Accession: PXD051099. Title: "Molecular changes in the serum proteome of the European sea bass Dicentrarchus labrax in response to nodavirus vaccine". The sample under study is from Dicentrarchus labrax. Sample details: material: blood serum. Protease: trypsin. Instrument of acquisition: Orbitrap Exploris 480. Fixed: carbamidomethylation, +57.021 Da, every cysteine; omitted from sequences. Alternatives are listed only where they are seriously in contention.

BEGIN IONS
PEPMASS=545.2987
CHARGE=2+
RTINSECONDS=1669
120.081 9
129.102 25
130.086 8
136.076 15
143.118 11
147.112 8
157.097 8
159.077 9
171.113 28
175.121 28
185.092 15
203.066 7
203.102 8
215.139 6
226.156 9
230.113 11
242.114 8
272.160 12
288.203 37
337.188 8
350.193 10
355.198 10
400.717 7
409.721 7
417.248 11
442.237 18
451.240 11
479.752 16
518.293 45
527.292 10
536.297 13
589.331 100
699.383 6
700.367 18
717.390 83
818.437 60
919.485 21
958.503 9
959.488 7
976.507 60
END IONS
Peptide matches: {"LGTTQATQ[Deamidated]LR": "confident, 99%"}
Mass error: +0.2 ppm
Cleavages seen: 9 of 9
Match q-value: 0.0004
Order not fixed by the main ion series: none
Ion assignments:
- a2, 143.118
- int GT, 159.077
- b2, 171.113
- y1, 175.121
- int TT-H2O, 185.092
- int TT, 203.102
- int TQ, 230.113
- b3, 272.160
- y2, 288.203
- y6-H2O 2+, 350.193
- b4-H2O, 355.198
- y7-H2O 2+, 400.717
- y7 2+, 409.721
- y3, 417.248
- y8-H2O 2+, 451.240
- y9-H2O 2+, 479.752
- y4, 518.293
- prec-H2O 2+, 536.297
- y5, 589.331
- y6-H2O, 699.383
- y6-NH3, 700.367
- y6, 717.390
- y7, 818.437
- y8, 919.485
- y9-H2O, 958.503
- y9-NH3, 959.488
- y9, 976.507